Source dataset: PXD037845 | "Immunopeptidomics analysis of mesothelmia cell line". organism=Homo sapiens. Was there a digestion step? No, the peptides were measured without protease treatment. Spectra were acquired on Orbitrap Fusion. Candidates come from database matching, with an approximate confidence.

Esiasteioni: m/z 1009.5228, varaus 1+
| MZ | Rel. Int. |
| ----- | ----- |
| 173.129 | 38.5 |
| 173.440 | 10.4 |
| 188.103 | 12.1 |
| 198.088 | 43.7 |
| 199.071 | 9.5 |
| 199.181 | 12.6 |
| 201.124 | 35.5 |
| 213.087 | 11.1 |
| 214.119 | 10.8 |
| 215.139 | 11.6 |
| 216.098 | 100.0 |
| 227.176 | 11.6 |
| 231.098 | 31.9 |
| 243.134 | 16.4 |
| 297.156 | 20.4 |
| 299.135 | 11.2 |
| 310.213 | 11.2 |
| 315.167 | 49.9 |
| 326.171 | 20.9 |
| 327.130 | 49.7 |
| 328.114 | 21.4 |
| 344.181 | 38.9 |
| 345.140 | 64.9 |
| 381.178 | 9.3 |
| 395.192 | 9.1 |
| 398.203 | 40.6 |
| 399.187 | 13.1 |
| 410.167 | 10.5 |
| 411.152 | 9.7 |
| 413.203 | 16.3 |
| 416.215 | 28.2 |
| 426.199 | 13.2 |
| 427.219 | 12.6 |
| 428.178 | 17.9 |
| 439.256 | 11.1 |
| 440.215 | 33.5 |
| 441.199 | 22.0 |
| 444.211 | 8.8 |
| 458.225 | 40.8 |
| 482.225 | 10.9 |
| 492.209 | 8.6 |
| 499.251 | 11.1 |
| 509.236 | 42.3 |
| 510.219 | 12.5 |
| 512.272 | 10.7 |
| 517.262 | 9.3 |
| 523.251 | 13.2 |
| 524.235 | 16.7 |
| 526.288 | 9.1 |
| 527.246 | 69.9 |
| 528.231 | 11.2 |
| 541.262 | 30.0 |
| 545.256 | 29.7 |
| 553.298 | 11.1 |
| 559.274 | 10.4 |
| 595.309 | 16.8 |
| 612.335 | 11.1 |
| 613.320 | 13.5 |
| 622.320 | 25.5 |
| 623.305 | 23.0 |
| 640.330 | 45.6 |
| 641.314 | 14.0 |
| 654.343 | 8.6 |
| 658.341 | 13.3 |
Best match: TVNTELLGY, probability 80%; else GASVETLLGY, probability 20%
Assigned peaks (first sequence):
173.129: a2
201.124: b2
315.167: b3
326.171: internal-TEL-H2O
327.130: internal-NTE-H2O
344.181: internal-TEL
345.140: internal-NTE
398.203: b4-H2O
399.187: b4-NH3
416.215: b4
444.211: internal-VNTE
458.225: internal-NTEL
517.262: a5
527.246: b5-H2O
528.231: b5-NH3
545.256: b5
640.330: b6-H2O
641.314: b6-NH3
658.341: b6